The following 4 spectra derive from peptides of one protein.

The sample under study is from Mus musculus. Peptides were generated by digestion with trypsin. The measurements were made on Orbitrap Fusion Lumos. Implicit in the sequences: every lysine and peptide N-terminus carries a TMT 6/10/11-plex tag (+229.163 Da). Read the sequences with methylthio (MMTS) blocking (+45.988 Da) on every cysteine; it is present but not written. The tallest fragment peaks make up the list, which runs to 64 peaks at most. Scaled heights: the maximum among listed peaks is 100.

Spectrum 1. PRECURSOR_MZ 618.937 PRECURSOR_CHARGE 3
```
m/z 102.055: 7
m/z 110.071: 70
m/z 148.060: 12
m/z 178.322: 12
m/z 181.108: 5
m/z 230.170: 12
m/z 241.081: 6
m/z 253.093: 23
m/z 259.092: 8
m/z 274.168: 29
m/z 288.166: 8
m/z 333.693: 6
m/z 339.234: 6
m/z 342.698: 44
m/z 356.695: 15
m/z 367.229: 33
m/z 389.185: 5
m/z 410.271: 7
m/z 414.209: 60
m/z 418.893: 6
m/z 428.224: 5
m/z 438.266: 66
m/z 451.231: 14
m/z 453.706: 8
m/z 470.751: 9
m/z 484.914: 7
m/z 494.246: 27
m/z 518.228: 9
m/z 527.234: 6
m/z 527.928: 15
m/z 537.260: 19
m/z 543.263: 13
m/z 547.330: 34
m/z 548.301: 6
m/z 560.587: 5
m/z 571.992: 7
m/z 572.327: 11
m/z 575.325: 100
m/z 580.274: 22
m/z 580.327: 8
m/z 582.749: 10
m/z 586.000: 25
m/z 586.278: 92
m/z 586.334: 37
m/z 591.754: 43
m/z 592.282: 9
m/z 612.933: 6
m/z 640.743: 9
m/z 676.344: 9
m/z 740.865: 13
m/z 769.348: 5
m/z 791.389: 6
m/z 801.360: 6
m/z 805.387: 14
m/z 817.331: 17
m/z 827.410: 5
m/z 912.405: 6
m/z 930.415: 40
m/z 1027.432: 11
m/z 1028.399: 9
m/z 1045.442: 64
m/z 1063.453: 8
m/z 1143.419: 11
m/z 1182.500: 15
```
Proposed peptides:
  HAHHDLGRES(+79.97)EEE [0.99]
Explained peaks: 575.325 is b3, 586.278 is precursor-H3PO4^3+, 110.071 is immonium H, 438.266 is b2, 1045.442 is y9-H3PO4, 414.209 is b5^2+, 591.754 is y10-H3PO4^2+, 930.415 is y8-H3PO4, 547.330 is a3, 367.229 is b1, 253.093 is internal-HD, 817.331 is y7-H3PO4, 356.695 is b4^2+, 1182.500 is y10-H3PO4, 805.387 is b12-H3PO4^2+, 740.865 is b11-H3PO4^2+, 148.060 is y1, 230.170 is intact tag, 1143.419 is y9, 640.743 is y10^2+, 1028.399 is y8, 676.344 is b10-H3PO4^2+, 470.751 is b6^2+, 288.166 is b3^2+, 259.092 is y2-H2O, 102.055 is immonium E, 410.271 is a2, 339.234 is a1, 612.933 is precursor-H2O^3+, 827.410 is b5

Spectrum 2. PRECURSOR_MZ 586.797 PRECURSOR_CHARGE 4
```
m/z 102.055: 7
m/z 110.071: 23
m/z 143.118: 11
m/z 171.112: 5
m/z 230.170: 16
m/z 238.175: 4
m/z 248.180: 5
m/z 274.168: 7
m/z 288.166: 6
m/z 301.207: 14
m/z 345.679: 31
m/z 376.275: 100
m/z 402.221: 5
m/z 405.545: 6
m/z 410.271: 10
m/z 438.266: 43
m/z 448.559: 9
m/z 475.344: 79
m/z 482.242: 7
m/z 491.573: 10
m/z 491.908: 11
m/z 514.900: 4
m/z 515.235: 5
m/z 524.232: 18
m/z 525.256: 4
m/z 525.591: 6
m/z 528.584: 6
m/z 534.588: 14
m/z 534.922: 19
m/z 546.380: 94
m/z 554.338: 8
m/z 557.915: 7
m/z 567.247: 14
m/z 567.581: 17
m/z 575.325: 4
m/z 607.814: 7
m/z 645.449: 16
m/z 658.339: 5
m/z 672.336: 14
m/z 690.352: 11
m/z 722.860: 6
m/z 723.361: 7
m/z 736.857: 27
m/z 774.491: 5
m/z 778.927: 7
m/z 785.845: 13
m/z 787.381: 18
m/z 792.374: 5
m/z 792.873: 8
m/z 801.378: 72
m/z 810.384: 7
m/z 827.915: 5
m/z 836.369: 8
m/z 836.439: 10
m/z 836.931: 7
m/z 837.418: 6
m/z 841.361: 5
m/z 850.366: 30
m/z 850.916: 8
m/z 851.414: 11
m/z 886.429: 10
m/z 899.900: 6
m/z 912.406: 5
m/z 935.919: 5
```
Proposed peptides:
  AHHDLGRES(+79.97)EEEVAVK [0.99]
Explained peaks: 376.275 is y1, 546.380 is y3, 475.344 is y2, 801.378 is b12-H3PO4^2+, 438.266 is b2, 345.679 is b4^2+, 850.366 is b12^2+, 736.857 is b11-H3PO4^2+, 110.071 is immonium H, 524.232 is b11^3+, 567.581 is b12^3+ M+1, 230.170 is intact tag, 645.449 is y4, 301.207 is b1, 567.247 is b12^3+, 672.336 is b4-H2O, 785.845 is b11^2+, 690.352 is b4, 143.118 is internal-LG-CO, 851.414 is b13-H3PO4^2+ M+1, 886.429 is b14-H3PO4^2+, 836.439 is y13-H3PO4^2+, 410.271 is a2, 850.916 is b13-H3PO4^2+, 778.927 is y12-H3PO4^2+, 607.814 is b9-H3PO4^2+, 102.055 is immonium E, 288.166 is b3^2+, 899.900 is b13^2+, 171.112 is internal-LG, 841.361 is b12-H2O^2+, 774.491 is y5, 827.915 is y12^2+, 402.221 is b5^2+, 575.325 is b3, 238.175 is y2^2+

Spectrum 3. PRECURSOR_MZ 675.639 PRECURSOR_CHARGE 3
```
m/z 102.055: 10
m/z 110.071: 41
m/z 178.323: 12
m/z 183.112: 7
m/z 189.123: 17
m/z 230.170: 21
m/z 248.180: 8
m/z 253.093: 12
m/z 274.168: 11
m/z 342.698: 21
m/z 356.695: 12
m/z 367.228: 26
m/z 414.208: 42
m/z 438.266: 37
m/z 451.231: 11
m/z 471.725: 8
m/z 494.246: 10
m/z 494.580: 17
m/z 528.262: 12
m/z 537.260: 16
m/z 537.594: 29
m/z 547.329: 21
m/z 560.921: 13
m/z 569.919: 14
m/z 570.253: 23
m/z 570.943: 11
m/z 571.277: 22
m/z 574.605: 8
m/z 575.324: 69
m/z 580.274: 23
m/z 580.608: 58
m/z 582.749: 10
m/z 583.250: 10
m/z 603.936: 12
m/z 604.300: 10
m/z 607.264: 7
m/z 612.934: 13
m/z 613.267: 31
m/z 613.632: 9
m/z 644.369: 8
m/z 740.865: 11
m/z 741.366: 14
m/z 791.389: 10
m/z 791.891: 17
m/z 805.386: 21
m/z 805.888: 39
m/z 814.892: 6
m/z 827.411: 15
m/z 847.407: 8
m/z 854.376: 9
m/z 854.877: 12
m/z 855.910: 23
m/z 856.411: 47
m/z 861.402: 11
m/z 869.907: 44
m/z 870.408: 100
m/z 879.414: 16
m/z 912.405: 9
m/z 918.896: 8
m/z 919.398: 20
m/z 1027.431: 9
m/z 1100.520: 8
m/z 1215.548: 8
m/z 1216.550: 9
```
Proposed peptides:
  HAHHDLGRES(+79.97)EEEVA [0.99]
Explained peaks: 575.324 is b3, 869.907 is b13-H3PO4^2+, 414.208 is b5^2+, 110.071 is immonium H, 805.888 is b12-H3PO4^2+ M+1, 438.266 is b2, 367.228 is b1, 547.329 is a3, 230.170 is intact tag, 805.386 is b12-H3PO4^2+, 189.123 is y2, 827.411 is b5, 741.366 is b11-H3PO4^2+ M+1, 356.695 is b4^2+, 854.877 is b12^2+ M+1, 740.865 is b11-H3PO4^2+, 102.055 is immonium E, 1216.550 is y11-H3PO4 M+1, 854.376 is b12^2+, 918.896 is b13^2+, 1215.548 is y11-H3PO4, 1100.520 is y10-H3PO4

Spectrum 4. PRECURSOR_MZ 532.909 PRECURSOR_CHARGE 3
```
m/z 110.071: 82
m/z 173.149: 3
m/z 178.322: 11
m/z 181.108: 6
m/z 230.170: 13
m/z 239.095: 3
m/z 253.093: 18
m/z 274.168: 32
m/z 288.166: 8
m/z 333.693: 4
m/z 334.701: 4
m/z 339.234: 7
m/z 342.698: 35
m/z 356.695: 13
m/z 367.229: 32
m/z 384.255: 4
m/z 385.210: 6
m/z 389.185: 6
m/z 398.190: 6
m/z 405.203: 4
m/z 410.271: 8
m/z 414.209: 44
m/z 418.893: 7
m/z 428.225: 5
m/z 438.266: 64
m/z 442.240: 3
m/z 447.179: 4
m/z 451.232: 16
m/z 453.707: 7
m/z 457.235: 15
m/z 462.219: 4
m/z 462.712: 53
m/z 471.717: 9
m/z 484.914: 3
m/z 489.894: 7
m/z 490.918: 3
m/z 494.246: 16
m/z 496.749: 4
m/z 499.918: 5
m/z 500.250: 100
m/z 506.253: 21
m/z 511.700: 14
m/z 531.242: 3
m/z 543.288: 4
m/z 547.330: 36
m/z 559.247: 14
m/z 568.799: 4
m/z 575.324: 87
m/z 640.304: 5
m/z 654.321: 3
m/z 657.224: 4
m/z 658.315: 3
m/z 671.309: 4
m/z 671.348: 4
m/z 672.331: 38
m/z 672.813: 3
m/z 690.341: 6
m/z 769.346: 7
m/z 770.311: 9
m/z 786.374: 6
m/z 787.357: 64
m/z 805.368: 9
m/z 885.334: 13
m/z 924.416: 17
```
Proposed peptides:
  HAHHDLGRES(+79.97)E [0.99]
Explained peaks: 500.250 is precursor-H3PO4^3+, 575.324 is b3, 110.071 is immonium H, 438.266 is b2, 787.357 is y7-H3PO4, 462.712 is y8-H3PO4^2+, 414.209 is b5^2+, 672.331 is y6-H3PO4, 547.330 is a3, 367.229 is b1, 253.093 is internal-HD, 924.416 is y8-H3PO4, 511.700 is y8^2+, 559.247 is y5-H3PO4, 230.170 is intact tag, 356.695 is b4^2+, 885.334 is y7, 770.311 is y6, 288.166 is b3^2+, 410.271 is a2, 339.234 is a1, 657.224 is y5, 405.203 is b5-H2O^2+, 568.799 is b8-NH3^2+, 531.242 is y9-H3PO4^2+, 442.240 is internal-DLGR

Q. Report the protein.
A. Histidine rich calcium binding protein (Hrc, G5E8J6).

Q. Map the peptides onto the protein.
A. HAHHDLGRESE (412-422), HAHHDLGRESEEE (412-424), HAHHDLGRESEEEVA (412-426), AHHDLGRESEEEVAVK (413-428).

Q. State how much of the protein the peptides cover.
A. A total of 17 of 738 residues (2%).